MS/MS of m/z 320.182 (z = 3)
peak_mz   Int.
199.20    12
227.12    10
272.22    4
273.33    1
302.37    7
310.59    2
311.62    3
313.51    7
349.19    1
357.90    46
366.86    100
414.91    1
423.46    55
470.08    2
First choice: IIEGNKER
Posterior probability: 99%
Modifications: none | Bond coverage: 3 of 7 | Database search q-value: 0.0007 | Residues the ladder does not order: G4-R8
Interpreted peaks: 199.20 a2, 227.12 b2, 302.37 y5(2+), 357.90 y6-18(2+), 366.86 y6(2+), 423.46 y7(2+)

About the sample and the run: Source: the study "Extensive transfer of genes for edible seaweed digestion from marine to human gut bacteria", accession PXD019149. The sample derives from Bacteroides thetaiotaomicron. Experimental condition: strain: 3731. Digestion of the proteins employed trypsin. The mass spectrometer used was LTQ Orbitrap Classic, with CID as the fragmentation method. Fragments were measured at unit resolution, so match them within 0.5 m/z.